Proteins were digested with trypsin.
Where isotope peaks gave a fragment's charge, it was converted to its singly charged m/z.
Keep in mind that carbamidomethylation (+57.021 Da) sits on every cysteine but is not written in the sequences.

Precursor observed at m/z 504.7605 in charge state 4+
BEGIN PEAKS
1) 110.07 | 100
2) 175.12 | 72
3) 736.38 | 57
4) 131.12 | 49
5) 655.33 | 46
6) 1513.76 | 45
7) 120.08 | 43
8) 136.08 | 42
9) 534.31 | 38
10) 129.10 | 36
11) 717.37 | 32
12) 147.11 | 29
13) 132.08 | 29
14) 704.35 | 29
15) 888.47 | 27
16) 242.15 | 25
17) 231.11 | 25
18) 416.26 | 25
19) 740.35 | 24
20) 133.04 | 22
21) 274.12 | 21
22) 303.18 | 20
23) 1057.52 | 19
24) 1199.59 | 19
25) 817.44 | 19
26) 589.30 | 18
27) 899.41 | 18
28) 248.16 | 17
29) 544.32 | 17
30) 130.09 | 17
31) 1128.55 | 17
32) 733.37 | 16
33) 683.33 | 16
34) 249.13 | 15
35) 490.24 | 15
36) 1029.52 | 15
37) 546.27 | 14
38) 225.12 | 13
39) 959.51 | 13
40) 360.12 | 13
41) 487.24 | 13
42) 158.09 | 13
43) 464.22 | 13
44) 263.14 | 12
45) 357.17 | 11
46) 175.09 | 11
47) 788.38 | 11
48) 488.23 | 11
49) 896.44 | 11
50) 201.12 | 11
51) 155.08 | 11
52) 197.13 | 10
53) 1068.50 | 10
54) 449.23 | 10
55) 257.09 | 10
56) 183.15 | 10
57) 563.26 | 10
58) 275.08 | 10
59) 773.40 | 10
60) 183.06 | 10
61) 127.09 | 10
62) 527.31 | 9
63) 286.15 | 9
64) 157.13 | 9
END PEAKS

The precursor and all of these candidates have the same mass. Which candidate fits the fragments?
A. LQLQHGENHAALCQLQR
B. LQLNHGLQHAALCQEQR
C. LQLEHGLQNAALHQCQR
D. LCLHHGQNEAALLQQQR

A, namely LQLQHGENHAALCQLQR.

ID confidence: secure
Annotation:
  110.07 H immonium
  133.04 C(cam) immonium
  158.09 y1-NH3
  175.12 y1
  225.12 b2-NH3
  242.15 b2
  286.15 y2-NH3
  303.18 y2
  416.26 y3
  544.32 y4
  704.35 y5
  817.44 y6
  888.47 y7
  959.51 y8
  1029.52 a9
  1057.52 b9
  1128.55 b10
  1199.59 b11